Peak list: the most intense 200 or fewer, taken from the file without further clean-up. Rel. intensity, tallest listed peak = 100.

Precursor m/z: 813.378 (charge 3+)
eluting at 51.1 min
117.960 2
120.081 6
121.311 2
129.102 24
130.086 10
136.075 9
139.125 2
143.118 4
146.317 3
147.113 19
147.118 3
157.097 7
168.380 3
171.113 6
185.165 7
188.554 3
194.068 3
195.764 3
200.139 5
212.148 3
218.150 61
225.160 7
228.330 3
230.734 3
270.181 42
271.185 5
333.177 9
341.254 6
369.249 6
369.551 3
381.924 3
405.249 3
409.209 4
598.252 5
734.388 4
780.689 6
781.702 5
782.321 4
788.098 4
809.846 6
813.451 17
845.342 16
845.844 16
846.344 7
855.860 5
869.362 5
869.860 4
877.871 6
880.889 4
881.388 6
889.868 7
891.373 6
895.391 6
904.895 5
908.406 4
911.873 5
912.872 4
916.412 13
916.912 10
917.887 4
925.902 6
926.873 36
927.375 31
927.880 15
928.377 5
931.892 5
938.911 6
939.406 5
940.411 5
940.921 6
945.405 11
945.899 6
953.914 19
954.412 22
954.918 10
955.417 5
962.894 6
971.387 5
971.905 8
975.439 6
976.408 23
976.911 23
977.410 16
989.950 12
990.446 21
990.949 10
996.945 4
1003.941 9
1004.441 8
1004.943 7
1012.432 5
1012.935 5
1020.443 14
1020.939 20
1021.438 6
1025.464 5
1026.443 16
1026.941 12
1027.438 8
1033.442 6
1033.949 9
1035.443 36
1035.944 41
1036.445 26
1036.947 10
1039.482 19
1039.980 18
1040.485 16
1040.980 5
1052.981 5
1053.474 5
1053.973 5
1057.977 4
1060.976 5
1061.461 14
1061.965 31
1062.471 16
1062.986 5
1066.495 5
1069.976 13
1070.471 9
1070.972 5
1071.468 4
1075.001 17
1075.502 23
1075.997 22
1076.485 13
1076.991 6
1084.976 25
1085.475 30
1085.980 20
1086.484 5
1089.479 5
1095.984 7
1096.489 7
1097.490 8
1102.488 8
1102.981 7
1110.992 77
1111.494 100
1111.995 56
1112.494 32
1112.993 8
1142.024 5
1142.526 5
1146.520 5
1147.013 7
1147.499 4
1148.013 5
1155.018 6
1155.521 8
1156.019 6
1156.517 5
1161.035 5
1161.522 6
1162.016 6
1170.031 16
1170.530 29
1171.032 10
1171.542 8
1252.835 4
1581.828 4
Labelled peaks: none made
Proposed sequence: not identified
Precursor neutral mass: 2437.112 Da

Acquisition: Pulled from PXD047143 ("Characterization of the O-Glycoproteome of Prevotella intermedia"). The biological material was derived from Prevotella intermedia ATCC 25611 = DSM 20706. Sample conditions: strain: ATCC 25611. Protease for the digest: trypsin. The instrument in this experiment was Orbitrap Fusion Lumos.